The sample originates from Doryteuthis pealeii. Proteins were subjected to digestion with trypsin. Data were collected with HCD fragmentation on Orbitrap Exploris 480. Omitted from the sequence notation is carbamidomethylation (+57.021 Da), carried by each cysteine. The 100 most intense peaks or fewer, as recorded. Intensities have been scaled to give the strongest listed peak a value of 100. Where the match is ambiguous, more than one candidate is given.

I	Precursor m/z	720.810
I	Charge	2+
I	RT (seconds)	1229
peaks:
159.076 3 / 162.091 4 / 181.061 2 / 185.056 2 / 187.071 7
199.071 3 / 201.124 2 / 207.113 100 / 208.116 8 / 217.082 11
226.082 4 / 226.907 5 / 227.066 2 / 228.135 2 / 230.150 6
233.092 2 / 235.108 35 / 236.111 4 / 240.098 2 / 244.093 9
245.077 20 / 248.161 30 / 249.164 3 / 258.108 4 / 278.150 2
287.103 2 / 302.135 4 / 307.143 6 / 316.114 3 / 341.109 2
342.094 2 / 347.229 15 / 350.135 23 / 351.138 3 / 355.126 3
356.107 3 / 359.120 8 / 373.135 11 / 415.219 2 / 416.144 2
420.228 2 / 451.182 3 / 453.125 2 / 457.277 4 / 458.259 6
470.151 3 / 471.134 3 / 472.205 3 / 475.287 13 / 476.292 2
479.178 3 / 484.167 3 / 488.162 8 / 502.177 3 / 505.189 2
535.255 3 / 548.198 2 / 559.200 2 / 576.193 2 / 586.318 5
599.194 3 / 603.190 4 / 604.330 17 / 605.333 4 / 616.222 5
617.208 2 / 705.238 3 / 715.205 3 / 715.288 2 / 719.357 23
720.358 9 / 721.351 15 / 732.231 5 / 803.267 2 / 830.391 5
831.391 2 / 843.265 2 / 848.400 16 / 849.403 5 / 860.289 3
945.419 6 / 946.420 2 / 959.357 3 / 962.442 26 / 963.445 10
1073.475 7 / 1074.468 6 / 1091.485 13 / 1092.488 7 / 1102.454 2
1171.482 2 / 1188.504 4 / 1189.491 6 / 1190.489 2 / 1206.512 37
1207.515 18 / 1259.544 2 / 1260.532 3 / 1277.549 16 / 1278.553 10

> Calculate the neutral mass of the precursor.
That works out to 1439.605 Da: (m/z − 1.00728) × 2.

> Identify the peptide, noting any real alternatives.
YADENEDEQVTK
Match probability: 0.99

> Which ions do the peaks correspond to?
207.113: a2, 1206.512: y10, 235.108: b2, 248.161: y2, 962.442: y8, 350.135: b3, 245.077: int(DE), 1207.515: y10 isotope, 604.330: y5, 848.400: y7, 1277.549: y11, 347.229: y3, 1091.485: y9, 475.287: y4, 373.135: int(ENE), 217.082: int(DE-CO), 963.445: y8 isotope, 1278.553: y11 isotope, 244.093: int(EN), 359.120: int(DEN), 208.116: a2 isotope, 488.162: int(DENE), 187.071: int(AD), 1073.475: y9-H2O, 1092.488: y9 isotope, 458.259: y4-NH3, 1189.491: y10-NH3, 945.419: y8-NH3, 230.150: y2-H2O, 849.403: y7 isotope, 830.391: y7-H2O, 586.318: y5-H2O, 258.108: int(EQ), 457.277: y4-H2O, 236.111: b2 isotope, 1188.504: y10-H2O, 605.333: y5 isotope, 226.082: int(EN-H2O), 479.178: b4, 316.114: int(ADE), 355.126: int(ENE-H2O), 451.182: a4, 1260.532: y11-NH3, 351.138: b3 isotope, 159.076: int(AD-CO), 502.177: int(EDEQ), 705.238: b6-NH3, 472.205: int(DEQV), 249.164: y2 isotope, 946.420: y8-NH3 isotope, 576.193: b5-NH3, 227.066: int(DE-H2O), 1259.544: y11-H2O, 476.292: y4 isotope, 240.098: int(EQ-H2O), 1190.489: y10-NH3 isotope, 341.109: int(DEN-H2O), 201.124: int(VT), 831.391: y7-H2O isotope, 228.135: int(QV)

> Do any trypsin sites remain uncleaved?
No, none.

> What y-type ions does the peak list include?
y2, y3, y4, y5, y7, y8, y9, y10 and y11.